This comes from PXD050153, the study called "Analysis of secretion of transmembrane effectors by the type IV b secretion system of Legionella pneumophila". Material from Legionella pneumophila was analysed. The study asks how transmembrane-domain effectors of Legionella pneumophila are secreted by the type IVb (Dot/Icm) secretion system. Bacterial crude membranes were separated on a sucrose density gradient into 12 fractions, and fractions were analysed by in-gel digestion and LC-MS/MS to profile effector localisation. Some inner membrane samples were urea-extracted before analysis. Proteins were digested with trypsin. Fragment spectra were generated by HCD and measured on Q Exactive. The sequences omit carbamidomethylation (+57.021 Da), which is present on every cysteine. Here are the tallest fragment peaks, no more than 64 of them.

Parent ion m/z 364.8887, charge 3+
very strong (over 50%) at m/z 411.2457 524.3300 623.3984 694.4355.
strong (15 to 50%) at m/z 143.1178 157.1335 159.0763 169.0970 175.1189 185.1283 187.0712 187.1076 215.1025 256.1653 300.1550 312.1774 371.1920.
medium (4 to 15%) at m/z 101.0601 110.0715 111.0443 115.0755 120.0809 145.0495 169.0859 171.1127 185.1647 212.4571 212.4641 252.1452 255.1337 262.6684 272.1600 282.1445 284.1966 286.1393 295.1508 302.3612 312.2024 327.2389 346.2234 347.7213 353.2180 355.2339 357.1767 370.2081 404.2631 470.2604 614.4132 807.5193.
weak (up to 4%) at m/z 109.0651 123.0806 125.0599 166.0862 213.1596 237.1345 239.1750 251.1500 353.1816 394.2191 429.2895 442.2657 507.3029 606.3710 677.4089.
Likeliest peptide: VDALAVIVHR, 99%
Elemental formula: C49H85N15O13
Mass error: -0.8 ppm
Explained intensity: 83%
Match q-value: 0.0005
Source protein: Elongation factor 4 (lepA, Q5ZUD2)
Residues: 504-513
Peak labels:
175.1189: y1
312.1774: y2
411.2457: y3
524.3300: y4
262.6684: y4++
623.3984: y5
312.2024: y5++
694.4355: y6
347.7213: y6++
807.5193: y7
404.2631: y7++
215.1025: b2
286.1393: b3
470.2604: b5
295.1508: y2-NH3
394.2191: y3-NH3
507.3029: y4-NH3
606.3710: y5-NH3
677.4089: y6-NH3
187.1076: a2
442.2657: a5
143.1178: AV-CO internal
157.1335: AL-CO internal
159.0763: DA-CO internal
171.1127: AV internal
185.1283: AL internal
185.1647: VI-CO internal
187.0712: DA internal
213.1596: VI internal
237.1345: VH internal
256.1653: ALA internal
284.1966: LAV internal
300.1550: DAL internal
355.2339: ALAV internal
371.1920: DALA internal
110.0715: immonium H